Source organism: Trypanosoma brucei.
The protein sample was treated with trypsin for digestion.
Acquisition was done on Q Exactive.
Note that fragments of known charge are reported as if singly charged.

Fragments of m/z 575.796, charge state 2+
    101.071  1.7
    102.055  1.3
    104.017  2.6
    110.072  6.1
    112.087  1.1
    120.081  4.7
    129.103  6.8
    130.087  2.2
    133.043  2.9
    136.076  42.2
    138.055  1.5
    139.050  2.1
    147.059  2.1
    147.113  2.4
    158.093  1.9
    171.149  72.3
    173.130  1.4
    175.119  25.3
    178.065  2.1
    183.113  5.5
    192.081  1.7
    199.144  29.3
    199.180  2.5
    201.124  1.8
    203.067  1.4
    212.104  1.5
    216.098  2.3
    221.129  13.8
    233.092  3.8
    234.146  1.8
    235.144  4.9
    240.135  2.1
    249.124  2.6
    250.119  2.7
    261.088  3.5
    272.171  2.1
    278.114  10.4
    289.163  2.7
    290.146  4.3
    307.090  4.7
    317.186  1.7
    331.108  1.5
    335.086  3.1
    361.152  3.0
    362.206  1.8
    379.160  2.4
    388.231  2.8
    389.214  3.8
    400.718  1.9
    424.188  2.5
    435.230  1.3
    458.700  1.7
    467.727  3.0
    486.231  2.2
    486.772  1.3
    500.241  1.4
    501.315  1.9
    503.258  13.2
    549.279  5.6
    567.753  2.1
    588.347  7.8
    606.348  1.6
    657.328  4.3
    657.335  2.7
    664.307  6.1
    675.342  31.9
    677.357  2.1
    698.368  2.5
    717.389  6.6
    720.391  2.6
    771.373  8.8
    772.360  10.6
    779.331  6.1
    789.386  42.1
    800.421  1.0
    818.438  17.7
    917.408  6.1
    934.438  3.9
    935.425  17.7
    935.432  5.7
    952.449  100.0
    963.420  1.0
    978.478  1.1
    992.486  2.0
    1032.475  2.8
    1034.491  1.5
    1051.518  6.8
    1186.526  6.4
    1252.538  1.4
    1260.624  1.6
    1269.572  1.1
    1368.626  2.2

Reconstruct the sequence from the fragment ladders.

The precursor at m/z 575.796, charge 2+, has a neutral mass of 1149.577 Da.

Take water plus a proton (19.018) as the start and read the y series from the C-terminus:
y1 175.119: +156.101 = R
y2 290.146: +115.027 = D
y3 389.214: +99.068 = V
y4 503.258: +114.044 = N
y6 675.342: +172.084 = maybe A + T; order not shown
y7 789.386: +114.044 = N
y8 952.449: +163.063 = Y
y9 1051.518: +99.069 = V
The last y ion falls 99.07 short of MH+, which corresponds to V

b ladder, starting at 1.007 for a proton, read from the N-terminus:
b2 199.144: +198.137 = maybe V + V
b3 362.206: +163.062 = Y

From these steps alone: VVYN<172.084>NVDR.

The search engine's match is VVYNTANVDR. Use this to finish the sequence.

TA weighs 172.085, for the gap of 172.084.
The peptide's calculated mass is 1149.578 Da.

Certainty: 99%
Identified fragments: [(175.12, "y1"), (290.15, "y2"), (389.21, "y3"), (503.26, "y4"), (675.34, "y6"), (789.39, "y7"), (952.45, "y8"), (1051.52, "y9"), (199.14, "b2"), (362.21, "b3"), (158.09, "y1-NH3"), (486.23, "y4-NH3"), (657.33, "y6-H2O"), (771.37, "y7-H2O"), (772.36, "y7-NH3"), (934.44, "y8-H2O"), (935.43, "y8-NH3"), (467.73, "y8-H2O++"), (1034.49, "y9-NH3"), (171.15, "a2"), (216.10, "internal-NT"), (250.12, "internal-YN-CO"), (278.11, "internal-YN"), (361.15, "internal-YNT-H2O"), (379.16, "internal-YNT"), (112.09, "imm R-NH3"), (136.08, "imm Y")]